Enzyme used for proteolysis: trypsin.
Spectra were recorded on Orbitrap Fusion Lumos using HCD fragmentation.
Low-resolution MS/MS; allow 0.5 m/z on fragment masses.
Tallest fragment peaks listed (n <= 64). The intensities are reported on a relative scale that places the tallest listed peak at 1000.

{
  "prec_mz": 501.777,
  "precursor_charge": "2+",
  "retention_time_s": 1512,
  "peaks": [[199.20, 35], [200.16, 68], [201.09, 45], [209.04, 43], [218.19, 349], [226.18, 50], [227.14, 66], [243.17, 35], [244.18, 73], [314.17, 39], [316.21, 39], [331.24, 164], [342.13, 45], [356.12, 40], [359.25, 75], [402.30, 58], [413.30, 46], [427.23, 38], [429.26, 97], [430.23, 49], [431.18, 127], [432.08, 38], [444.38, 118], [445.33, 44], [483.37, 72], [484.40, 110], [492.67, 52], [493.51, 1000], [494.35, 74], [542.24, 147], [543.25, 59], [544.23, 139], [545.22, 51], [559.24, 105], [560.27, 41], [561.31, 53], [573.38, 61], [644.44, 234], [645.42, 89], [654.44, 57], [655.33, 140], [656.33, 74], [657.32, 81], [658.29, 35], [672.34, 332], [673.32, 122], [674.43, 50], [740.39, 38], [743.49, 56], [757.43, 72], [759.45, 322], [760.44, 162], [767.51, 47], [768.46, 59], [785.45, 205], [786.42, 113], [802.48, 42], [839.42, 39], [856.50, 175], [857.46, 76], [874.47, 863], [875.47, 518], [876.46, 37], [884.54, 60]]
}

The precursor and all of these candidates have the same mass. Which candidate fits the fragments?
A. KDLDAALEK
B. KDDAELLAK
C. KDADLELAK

Choice B, KDDAELLAK. The b and y ion matches total 5 for A, 14 for B and 11 for C.

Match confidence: very strong
Identified fragments: 874.47 y8, 875.47 y8 isotope, 218.19 y2, 672.34 b6, 759.45 y7, 644.44 y6, 785.45 b7, 856.50 b8, 331.24 y3 or a3, 760.44 y7 isotope, 542.24 b5-NH3, 655.33 b6-NH3, 673.32 b6 isotope, 444.38 y4, 786.42 b7 isotope, 559.24 b5, 645.42 y6 isotope, 359.25 b3, 656.33 b6-NH3 isotope, 244.18 b2, 757.43 a7, 200.16 y2-H2O, 227.14 b2-NH3, 573.38 y5, 543.25 b5-NH3 isotope, 768.46 b7-NH3, 654.44 b6-H2O, 226.18 b2-H2O, 430.23 b4, 767.51 b7-H2O, 413.30 b4-NH3, 342.13 b3-NH3, 445.33 y4 isotope, 560.27 b5 isotope, 839.42 b8-NH3